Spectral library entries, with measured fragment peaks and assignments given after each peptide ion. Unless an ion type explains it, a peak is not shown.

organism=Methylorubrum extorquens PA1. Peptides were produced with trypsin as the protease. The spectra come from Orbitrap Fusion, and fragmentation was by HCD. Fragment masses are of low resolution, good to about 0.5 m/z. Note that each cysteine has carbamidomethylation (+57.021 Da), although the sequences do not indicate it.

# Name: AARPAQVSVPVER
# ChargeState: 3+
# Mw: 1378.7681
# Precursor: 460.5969
m/z          Relative     assignment
--------------------------------------
115.2        51           a2
157.2        61           y1-H2O
175.2        176          y1
250.8        358          y4(2+)
298.2        244          b6(2+)
347.7        87           b7(2+)
368.3        53           a4
382.4        254          b8-H2O(2+)
391.4        37           b8(2+)
403.2        227          y3
404.2        37           y3 isotope
467.2        118          b5
483.3        96           y4-NH3
500.3        1000         y4
501.3        305          y4 isotope
595.4        376          b6
596.5        84           b6 isotope
599.4        130          y5
600.4        48           y5 isotope
686.4        167          y6
687.4        76           y6 isotope
763.5        284          b8-H2O
764.5        71           b8-H2O isotope
781.5        127          b8
782.6        62           b8 isotope
785.5        70           y7
END
Certainty: confident

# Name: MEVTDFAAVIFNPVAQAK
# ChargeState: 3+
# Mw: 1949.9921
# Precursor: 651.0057
m/z          Relative     assignment
--------------------------------------
120.1        620          imm F
218.2        129          y2
233.1        307          a2
261.1        385          b2
364.3        148          y7(2+)
417.1        321          y4
613.5        1000         y6
614.5        307          y6 isotope
645.2        88           parent-H2O(3+)
688.6        117          y13(2+)
723.4        121          b6
727.5        512          y7
728.4        223          y7 isotope
794.4        201          b7
795.5        88           b7 isotope
865.4        338          b8
866.4        173          b8 isotope
874.6        559          y8
964.5        159          b9
987.6        262          y9
END
Certainty: confident

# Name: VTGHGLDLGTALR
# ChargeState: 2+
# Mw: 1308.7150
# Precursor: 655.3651
m/z          Relative     assignment
--------------------------------------
175.1        147          y1
270.3        109          y2-H2O
271.1        122          y2-NH3
367.2        211          a4
395.2        230          b4
452.3        110          b5
517.4        154          y5
526.8        474          y10(2+)
565.3        118          b6
606.0        208          y12(2+)
630.5        405          y6
646.5        1000         parent-H2O(2+)
745.4        225          y7
746.5        105          y7 isotope
858.5        147          y8
915.6        790          y9
916.6        321          y9 isotope
1109.6       164          y11
END
Certainty: confident

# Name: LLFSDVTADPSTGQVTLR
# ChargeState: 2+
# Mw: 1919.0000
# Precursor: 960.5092
m/z          Relative     assignment
--------------------------------------
120.2        288          imm F
199.3        445          a2
227.2        783          b2
389.2        357          y3
461.4        151          b4
488.3        460          y4
558.2        491          b5-H2O
576.4        357          b5
657.4        194          b6-H2O
673.4        183          y6
675.5        201          b6
774.4        259          y7
829.4        172          b8-H2O
1073.6       948          y10
1074.7       272          y10 isotope
1144.6       936          y11
1145.7       262          y11 isotope
1245.7       1000         y12
1246.8       266          y12 isotope
END
Certainty: confident